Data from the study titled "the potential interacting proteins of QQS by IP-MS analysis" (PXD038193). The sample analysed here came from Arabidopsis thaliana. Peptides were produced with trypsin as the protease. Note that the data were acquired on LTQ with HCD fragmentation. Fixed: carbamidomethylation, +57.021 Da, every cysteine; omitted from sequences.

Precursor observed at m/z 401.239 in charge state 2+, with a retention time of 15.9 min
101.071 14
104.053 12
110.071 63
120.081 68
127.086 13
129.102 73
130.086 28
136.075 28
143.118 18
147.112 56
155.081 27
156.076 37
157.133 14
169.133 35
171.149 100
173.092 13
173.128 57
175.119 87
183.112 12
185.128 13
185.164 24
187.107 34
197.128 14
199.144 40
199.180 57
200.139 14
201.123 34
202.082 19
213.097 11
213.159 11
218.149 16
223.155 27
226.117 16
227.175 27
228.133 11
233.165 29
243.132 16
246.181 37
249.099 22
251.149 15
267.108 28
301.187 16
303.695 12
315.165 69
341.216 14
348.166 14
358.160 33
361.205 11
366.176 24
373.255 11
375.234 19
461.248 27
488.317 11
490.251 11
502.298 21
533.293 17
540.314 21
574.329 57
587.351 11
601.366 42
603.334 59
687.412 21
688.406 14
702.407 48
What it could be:
1. VVLEDVK [confident]
Modified residues: none; Elemental formula: C36H64N8O12; Calculated monoisotopic mass: 800.4644 Da; Matched intensity: 27%; Backbone bonds with an ion: 6 of 6; Stretches of unproven order: none
Ion assignments:
mz,ion
129.10,y1-H2O
130.09,y1-NH3
147.11,y1
171.15,a2
199.14,b2
246.18,y2
358.16,int. LED
361.21,y3
490.25,y4
603.33,y5
702.41,y6